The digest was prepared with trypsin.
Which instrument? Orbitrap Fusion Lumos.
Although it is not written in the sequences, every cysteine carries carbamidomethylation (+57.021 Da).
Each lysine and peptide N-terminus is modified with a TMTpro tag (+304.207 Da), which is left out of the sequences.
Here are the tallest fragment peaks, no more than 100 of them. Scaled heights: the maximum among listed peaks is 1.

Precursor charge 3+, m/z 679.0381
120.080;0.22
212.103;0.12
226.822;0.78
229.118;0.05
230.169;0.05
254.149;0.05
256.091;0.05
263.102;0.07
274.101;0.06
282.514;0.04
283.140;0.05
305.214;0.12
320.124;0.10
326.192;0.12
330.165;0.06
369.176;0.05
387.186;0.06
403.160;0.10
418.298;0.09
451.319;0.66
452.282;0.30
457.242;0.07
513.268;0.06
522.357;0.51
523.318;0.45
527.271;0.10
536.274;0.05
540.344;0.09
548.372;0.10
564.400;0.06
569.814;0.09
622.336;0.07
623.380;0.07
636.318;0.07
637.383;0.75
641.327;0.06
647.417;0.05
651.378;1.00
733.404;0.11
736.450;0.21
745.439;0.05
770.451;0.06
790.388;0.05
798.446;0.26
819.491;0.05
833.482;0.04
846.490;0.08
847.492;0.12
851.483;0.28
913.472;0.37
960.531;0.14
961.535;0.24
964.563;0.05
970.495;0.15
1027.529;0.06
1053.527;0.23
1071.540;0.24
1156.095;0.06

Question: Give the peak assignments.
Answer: Imm-F at 120.080 | LD internal at 229.118 | DGT-H2O internal at 256.091 | FD internal at 263.102 | DGT internal at 274.101 | tag ion at 305.214 | FDG internal at 320.124 | TLD internal at 330.165 | DGTL internal at 387.186 | y1 at 451.319 | b1 at 452.282 | y2 at 522.357 | b2 at 523.318 | a3 at 623.380 | y3 at 637.383 | b3 at 651.378 | y4 at 736.450 | a4 at 770.451 | b4 at 798.446 | y5 at 851.483 | b5 at 913.472 | y6 at 964.563 | b6 at 970.495 | b7-H2O at 1053.527 | b7 at 1071.540

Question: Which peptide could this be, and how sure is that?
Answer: FAQFDGTLDVDAK
Probability correct: 99%
Other possibilities: none close

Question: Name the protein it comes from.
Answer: YceI protein (yceI, Q6MP59), residues 52 to 64.